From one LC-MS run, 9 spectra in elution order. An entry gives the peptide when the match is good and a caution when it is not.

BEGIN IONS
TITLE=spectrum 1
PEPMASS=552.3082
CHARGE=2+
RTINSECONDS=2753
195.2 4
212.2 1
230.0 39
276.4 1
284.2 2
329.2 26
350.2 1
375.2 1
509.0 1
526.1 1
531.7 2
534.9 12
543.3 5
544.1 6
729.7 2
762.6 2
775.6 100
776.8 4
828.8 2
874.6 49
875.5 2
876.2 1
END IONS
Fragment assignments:
775.6 → y6
874.6 → y7 +V
230.0 → b2 +TQ
329.2 → b3 +V
543.3 → prec-H2O²⁺
875.5 → y7 isotope
Sequence: TQVPW(+3.99)LVEK, very likely, 85%
Theoretical neutral mass: 1102.6023 Da
Error: -0.4 ppm
Stretches of unproven order: T1-Q2, P4-K9

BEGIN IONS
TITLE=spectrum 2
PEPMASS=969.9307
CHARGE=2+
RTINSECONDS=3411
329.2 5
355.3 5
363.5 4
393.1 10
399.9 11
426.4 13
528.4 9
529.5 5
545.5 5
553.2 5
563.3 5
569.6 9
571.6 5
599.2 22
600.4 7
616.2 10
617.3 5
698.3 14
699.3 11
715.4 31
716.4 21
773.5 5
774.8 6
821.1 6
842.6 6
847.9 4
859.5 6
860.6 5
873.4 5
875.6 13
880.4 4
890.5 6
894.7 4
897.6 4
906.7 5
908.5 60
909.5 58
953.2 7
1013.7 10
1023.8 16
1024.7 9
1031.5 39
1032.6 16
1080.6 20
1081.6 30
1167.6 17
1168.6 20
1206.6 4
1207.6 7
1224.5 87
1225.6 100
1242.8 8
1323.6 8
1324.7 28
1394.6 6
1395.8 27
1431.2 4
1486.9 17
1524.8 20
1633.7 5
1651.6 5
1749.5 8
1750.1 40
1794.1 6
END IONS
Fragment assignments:
698.3 → y5
908.5 → y7 +PL
1080.6 → y9 +GD
1167.6 → y10 +S
1224.5 → y11 +G
1323.6 → y12 +V
1394.6 → y13 +A
545.5 → b5
616.2 → b6 +A
715.4 → b7 +V
859.5 → b9 +GS
1031.5 → b11 +GD
890.5 → y7-H2O
1206.6 → y11-H2O
1207.6 → y11-NH3
1633.7 → y16-H2O
617.3 → b6 isotope
1032.6 → b11 isotope
Sequence: W(+3.99)PGAEAVGSGDPLEDFC(+57.02)K, very likely, 85%
Theoretical neutral mass: 1937.8465 Da
Error: +0.2 ppm
Stretches of unproven order: W1-E5, G10-D11, P12-L13, E14-K18

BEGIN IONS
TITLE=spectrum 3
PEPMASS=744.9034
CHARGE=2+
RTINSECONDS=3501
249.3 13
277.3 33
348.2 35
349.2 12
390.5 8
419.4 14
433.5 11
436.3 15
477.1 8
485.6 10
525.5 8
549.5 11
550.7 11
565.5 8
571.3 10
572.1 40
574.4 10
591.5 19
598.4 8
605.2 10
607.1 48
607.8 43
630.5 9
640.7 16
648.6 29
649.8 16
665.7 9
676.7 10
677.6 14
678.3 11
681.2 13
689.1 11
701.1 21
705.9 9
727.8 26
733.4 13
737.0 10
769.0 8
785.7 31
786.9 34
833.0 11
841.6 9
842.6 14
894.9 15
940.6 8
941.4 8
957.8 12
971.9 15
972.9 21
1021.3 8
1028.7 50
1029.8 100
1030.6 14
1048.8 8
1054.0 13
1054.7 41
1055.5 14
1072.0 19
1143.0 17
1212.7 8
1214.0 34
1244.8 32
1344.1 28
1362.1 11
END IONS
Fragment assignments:
436.3 → y3 +W(+3.99)VK
549.5 → y4 +I
648.6 → y5 +V
785.7 → y6 +H
971.9 → y7 +W
1028.7 → y8 +G
1212.7 → y10 +AL
607.1 → y10²⁺
277.3 → b2 +FE
348.2 → b3 +A
841.6 → b7
940.6 → b8 +V
419.4 → y3-NH3
630.5 → y5-H2O
249.3 → a2
433.5 → a4
649.8 → y5 isotope
Sequence: FEALGWHVIW(+3.99)VK, very likely, 85%
Theoretical neutral mass: 1487.7925 Da
Error: -0.2 ppm
Stretches of unproven order: F1-E2, W10-K12

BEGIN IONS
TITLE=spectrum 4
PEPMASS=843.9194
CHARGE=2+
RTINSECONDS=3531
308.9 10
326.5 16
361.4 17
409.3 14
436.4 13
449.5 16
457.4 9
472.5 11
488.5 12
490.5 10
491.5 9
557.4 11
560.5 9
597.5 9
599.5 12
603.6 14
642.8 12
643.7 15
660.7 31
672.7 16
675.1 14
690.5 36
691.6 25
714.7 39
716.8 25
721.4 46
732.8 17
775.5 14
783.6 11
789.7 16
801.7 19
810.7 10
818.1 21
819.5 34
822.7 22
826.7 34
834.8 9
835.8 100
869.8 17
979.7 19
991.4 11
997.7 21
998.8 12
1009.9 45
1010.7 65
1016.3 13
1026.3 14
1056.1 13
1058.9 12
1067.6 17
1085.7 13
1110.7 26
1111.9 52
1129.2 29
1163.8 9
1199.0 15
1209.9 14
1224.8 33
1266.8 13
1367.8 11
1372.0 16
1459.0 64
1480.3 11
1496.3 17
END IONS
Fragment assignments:
361.4 → y3 +SVR
490.5 → y4 +E
690.5 → y6 +SL
819.5 → y7 +E
1110.7 → y9 +TW(+3.99)
997.7 → b8
1067.6 → b9-NH3
436.4 → a4
603.6 → y10-H2O²⁺ or y5
998.8 → b8 isotope
Sequence: TQSFLTW(+3.99)ESLESVR, very likely, 90%
Theoretical neutral mass: 1685.8261 Da
Error: -1.1 ppm
Stretches of unproven order: T1-L5, T6-W7, S9-L10, S12-R14

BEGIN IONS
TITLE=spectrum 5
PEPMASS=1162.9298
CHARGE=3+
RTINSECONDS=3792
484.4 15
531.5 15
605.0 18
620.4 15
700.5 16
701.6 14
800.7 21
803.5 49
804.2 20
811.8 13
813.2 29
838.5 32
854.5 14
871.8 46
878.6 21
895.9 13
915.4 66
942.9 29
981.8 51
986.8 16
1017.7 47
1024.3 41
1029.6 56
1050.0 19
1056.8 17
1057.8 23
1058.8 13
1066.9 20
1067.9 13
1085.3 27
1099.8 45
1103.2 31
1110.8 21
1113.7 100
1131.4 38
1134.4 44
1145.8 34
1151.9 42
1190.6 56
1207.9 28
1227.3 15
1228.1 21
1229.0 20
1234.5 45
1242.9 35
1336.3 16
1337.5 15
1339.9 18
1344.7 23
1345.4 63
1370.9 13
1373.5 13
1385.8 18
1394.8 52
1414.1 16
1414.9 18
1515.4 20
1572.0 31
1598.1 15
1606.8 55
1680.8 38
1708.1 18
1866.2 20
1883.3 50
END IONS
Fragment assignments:
531.5 → y5
800.7 → y8 +VGL
871.8 → y9 +A
986.8 → y10 +N(+0.98)
811.8 → y17²⁺
803.5 → b15²⁺
981.8 → b19²⁺
1066.9 → b21²⁺ +LG
1606.8 → b33²⁺
1057.8 → b21-H2O²⁺ or y11
Sequence: TPGHPENFETPGIEVTTGPLGQGIAN(+0.98)AVGLALAEK, toss-up, 60%; alternatively TPGHPEN(+0.98)FETPGIEVTTGPLGQGIANAVGLALAEK, long shot, 15%; alternatively TPGHPENFETPGIEVTTGPLGQ(+0.98)GIANAVGLALAEK, long shot, 5%

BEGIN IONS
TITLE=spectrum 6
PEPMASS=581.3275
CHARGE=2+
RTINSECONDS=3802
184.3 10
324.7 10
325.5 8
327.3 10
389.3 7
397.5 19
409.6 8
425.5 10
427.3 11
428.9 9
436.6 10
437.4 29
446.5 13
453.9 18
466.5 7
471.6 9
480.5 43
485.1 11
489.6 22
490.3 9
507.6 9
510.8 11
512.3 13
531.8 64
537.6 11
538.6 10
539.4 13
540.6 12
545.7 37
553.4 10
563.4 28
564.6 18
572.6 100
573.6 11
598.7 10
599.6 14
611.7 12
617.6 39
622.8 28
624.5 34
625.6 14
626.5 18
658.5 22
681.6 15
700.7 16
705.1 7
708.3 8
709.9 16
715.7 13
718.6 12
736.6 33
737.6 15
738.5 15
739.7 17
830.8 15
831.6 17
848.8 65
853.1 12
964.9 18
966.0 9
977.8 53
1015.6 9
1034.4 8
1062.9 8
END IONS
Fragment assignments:
446.5 → y4
545.7 → y5 +V
658.5 → y6 +L
848.8 → y7 +W(+3.99)
977.8 → y8 +E
489.6 → y8²⁺
617.6 → b5
831.6 → b7 +VD
1015.6 → b9 +AL
830.8 → y7-H2O
599.6 → b5-H2O
572.6 → prec-H2O²⁺
Sequence: ALEW(+3.99)LVDALK, very likely, 90%
Theoretical neutral mass: 1160.6441 Da
Error: -3.2 ppm
Stretches of unproven order: A1-L2, A8-L9

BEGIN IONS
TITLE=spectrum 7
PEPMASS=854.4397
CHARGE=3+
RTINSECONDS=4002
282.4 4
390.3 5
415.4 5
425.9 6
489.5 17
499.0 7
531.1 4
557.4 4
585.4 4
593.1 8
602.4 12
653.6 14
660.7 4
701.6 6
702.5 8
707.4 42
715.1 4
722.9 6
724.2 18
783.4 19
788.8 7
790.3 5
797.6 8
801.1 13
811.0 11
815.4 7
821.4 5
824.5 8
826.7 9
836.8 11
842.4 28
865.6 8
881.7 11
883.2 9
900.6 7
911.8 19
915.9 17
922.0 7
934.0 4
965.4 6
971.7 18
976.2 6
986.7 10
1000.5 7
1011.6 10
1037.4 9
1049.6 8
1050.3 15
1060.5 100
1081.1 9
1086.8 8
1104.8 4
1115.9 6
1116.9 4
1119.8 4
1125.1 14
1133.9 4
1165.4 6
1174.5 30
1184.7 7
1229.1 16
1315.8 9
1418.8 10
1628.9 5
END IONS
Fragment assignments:
390.3 → y4
489.5 → y5 +V
602.4 → y6 +L
701.6 → y7 +V
915.9 → y9 +DV
986.7 → y10 +A
883.2 → y17²⁺
911.8 → y18²⁺ +G
976.2 → y19²⁺ +E
1011.6 → y20²⁺ +A
1174.5 → y23²⁺ +VEP
797.6 → b8
1133.9 → b11 +GE(+21.98)Q
724.2 → b14²⁺ +SIL
788.8 → b15²⁺ +E
881.7 → b17²⁺ +AD
1037.4 → b20²⁺ +VVL
1086.8 → b21²⁺ +V
585.4 → y6-NH3
1165.4 → y23-H2O²⁺
1315.8 → b13-H2O
1628.9 → b16-H2O
922.0 → b18-H2O²⁺
971.7 → b19-H2O²⁺
415.4 → a4
Sequence: LTVEPAEGGEQSILEADVVLVSAGR and a sodium ion in place of a proton (+21.982 Da), position not fixed by the fragments, very likely, 90%
Protein match: Dihydrolipoyl dehydrogenase 1, mitochondrial (LPD1, Q9M5K3)
Protein positions: 290-314

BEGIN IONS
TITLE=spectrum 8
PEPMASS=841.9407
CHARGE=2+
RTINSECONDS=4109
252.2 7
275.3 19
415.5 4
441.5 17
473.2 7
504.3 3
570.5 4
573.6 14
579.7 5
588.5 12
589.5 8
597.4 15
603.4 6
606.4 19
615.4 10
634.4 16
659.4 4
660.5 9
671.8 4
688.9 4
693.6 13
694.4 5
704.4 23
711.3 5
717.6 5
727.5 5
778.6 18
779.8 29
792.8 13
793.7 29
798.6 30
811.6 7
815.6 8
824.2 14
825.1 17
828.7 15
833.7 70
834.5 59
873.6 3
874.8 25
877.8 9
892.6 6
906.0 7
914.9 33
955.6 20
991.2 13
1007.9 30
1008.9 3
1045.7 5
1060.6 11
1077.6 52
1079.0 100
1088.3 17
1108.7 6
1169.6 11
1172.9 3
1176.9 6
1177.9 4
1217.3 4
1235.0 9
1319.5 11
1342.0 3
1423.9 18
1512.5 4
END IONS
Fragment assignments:
275.3 → y2 +QK
693.6 → y5 +EW(+3.99)V
1077.6 → y9
1176.9 → y10 +V
798.6 → y15²⁺
606.4 → b7
778.6 → b9 +AT
1060.6 → y9-NH3
588.5 → b7-H2O
659.4 → b8-H2O
873.6 → b10-H2O
694.4 → y5 isotope
1177.9 → y10 isotope
Sequence: SGTGFGVATLVEW(+3.99)VQK, likely, 75%

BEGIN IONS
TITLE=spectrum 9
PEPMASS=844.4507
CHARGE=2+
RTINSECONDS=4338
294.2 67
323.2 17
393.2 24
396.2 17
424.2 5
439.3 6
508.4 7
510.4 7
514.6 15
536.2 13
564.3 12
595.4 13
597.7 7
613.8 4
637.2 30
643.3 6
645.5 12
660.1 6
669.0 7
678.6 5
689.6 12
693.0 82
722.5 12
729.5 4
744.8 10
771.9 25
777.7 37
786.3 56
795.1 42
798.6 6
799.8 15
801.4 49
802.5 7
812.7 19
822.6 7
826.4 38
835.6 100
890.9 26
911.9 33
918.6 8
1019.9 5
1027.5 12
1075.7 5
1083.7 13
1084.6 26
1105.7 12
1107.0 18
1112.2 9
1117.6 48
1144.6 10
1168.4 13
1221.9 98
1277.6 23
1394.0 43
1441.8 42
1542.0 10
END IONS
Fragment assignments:
294.2 → y2 +FK
393.2 → y3 +V
678.6 → y6 +TAL
777.7 → y7 +V
890.9 → y8 +I
1019.9 → y9 +E
510.4 → y9²⁺
1107.0 → y10 +S
1221.9 → y11 +N(+0.98)
693.0 → y12²⁺ +Y
1441.8 → y13 +G
795.1 → y14²⁺ +F
798.6 → b7
1542.0 → b14
786.3 → y14-H2O²⁺
564.3 → b5-H2O
439.3 → a4
1083.7 → a10
835.6 → prec-H2O²⁺
Sequence: VFGYN(+0.98)SEIVTALVFK, near certain, 98%
Theoretical neutral mass: 1686.8869 Da
Error: -0.0 ppm
Protein match: Myrosinase-binding protein 1 (MBP1, O65187)
Protein positions: 238-252
Stretches of unproven order: T10-L12

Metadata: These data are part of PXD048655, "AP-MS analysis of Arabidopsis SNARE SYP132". This one is from Arabidopsis thaliana. Recorded for this sample: material: plasma membrane fraction, GFP-trap co-immunoprecipitate. Proteins were digested with trypsin. Fragment spectra were generated by CID and measured on LTQ Orbitrap Elite. The fragment scans are low resolution (about ±0.5 m/z).